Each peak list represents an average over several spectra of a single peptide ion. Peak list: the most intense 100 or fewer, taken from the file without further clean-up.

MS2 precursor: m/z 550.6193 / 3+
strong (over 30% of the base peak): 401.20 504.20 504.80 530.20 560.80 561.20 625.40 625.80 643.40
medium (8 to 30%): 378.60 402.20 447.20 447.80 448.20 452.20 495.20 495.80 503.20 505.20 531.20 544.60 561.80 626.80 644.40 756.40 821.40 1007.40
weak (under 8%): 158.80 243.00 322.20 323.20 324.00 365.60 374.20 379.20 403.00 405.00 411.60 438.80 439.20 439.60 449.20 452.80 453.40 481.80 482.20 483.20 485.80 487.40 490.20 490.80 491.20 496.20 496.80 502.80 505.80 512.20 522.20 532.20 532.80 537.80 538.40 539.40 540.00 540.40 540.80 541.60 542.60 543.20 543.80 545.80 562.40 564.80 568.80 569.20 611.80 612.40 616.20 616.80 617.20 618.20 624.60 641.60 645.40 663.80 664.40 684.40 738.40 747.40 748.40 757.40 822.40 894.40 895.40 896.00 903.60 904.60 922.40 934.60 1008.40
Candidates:
1. WHPTPQFLIEPER (0.99)
Modified residues: none
Formula: C78H112N20O20
Intensity explained: 51%
Bonds covered: 7 of 12
Order taken from the database: W1-H2, P3-T4, P5-Q6, P11-R13
Fragment annotation: y6^2+ (378.60), y3 (401.20), y3 iso1 (402.20), b7^2+ (447.80), y7^2+ (452.20), b8-H2O^2+ (495.20), b8^2+ or b4-H2O (504.20), y4-H2O (512.20), b4 (522.20), y4 (530.20), y4 iso1 (531.20), precursor-H2O^3+ (544.60), b9^2+ (560.80), y9^2+ (564.80), b10^2+ (625.40), y5 (643.40), y5 iso1 (644.40), y11^2+ (663.80), b6 (747.40), b6 iso1 (748.40), y6 (756.40), y6 iso1 (757.40), b7 (894.40), b8 (1007.40), b8 iso1 (1008.40)

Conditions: The sample was prepared from Danio rerio. Peptides were fragmented with CID. Fragment masses are of low resolution, good to about 0.5 m/z.